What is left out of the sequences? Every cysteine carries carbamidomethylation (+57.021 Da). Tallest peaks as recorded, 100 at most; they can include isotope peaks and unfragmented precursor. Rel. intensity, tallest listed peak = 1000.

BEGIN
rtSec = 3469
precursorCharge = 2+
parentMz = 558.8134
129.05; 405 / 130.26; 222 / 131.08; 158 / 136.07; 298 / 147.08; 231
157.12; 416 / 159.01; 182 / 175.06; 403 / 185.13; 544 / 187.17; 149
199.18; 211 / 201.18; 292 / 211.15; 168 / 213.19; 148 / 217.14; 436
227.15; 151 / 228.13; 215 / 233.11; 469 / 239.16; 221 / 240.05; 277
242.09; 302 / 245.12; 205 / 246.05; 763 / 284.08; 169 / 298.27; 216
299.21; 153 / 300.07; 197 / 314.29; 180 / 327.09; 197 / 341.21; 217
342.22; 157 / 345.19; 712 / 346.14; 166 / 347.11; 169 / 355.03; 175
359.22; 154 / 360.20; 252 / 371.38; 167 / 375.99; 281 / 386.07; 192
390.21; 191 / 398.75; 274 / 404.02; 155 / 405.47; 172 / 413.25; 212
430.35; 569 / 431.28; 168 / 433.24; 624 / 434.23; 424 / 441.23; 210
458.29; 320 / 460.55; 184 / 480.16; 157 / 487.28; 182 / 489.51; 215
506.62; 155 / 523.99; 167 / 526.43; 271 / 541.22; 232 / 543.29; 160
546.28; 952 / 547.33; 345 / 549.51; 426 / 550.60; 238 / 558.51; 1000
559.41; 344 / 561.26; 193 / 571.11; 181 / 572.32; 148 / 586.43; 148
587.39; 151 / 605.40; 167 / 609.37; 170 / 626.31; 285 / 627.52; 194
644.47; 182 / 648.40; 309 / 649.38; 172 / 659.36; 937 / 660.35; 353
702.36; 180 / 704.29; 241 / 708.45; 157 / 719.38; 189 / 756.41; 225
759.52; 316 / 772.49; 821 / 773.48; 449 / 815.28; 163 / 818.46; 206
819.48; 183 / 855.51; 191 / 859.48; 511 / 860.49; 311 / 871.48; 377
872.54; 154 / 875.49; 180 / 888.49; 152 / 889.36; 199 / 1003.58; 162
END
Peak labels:
546.28,y6
659.36,y7
772.49,y8
246.05,b2
345.19,b3
433.24,y5
773.48,y8 iso1
217.14,y5++
549.51,prec-H2O++
157.12,y1-H2O
175.06,y1
871.48,y9
660.35,y7 iso1
547.33,y6 iso1
458.29,b4
228.13,b2-H2O
441.23,b4-NH3
327.09,b3-H2O
872.54,y9 iso1
Rank 1: MNVLIIGSGGR
How sure: 0.99
Chemical formula: C47H85N15O14S | Precursor error: +0.1 ppm | Explained intensity: 33% | Backbone bonds with an ion: 6 of 10

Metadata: The peptides result from digestion with trypsin. The peptide ions were fragmented by HCD; the mass spectrometer was Orbitrap Fusion. Fragments were measured at unit resolution, so match them within 0.5 m/z.